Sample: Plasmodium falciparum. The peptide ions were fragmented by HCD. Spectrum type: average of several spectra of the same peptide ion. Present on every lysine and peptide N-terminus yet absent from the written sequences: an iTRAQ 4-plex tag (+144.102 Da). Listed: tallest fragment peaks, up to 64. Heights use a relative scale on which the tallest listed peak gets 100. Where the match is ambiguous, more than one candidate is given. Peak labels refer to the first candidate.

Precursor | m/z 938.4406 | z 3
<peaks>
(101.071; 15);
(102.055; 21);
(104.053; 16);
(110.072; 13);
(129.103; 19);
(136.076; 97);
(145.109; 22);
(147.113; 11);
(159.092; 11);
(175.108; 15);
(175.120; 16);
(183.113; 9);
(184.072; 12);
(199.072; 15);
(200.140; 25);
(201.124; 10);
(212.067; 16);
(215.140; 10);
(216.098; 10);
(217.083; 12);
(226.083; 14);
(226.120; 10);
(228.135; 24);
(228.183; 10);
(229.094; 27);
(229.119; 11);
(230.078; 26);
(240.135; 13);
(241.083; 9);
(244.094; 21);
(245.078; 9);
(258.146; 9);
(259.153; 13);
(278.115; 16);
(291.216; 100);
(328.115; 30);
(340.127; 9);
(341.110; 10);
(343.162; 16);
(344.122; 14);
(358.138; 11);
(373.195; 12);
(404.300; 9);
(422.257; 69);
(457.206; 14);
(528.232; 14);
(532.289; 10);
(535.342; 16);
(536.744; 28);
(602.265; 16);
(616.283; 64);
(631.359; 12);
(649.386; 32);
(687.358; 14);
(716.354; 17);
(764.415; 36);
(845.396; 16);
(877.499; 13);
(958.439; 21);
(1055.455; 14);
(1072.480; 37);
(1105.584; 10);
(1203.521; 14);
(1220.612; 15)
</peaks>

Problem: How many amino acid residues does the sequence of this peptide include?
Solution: The peptide has 21 residues.

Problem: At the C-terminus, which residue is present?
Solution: It is lysine (K).

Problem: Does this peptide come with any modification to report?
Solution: Modifications to report: none.

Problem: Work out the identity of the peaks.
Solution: 102.06 is imm(E), 104.05 is imm(M), 136.08 is imm(Y), 145.11 is whole tag, 200.14 is internal NI-CO, 201.12 is internal VE-CO, 216.10 is internal NE-CO, 226.08 is internal NE-H2O, 228.14 is internal NI, 229.09 is internal NN, 229.12 is internal VE, 230.08 is internal DN, 244.09 is internal NE, 259.15 is b1, 278.12 is internal YN, 291.22 is y1, 340.13 is internal NEN-H2O, 343.16 is internal ENV, 344.12 is internal DNN, 358.14 is internal NEN, 373.20 is b2, 422.26 is y2, 457.21 is internal NENV, 535.34 is y3, 616.28 is b4, 649.39 is y4, 764.42 is y5, 877.50 is y6, 958.44 is b7, 1055.46 is b8-NH3, 1072.48 is b8, 1105.58 is y8, 1203.52 is b9, 1220.61 is y9

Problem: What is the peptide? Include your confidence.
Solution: NNENVENNMYNIDNNIDNIMK (prob. 0.99)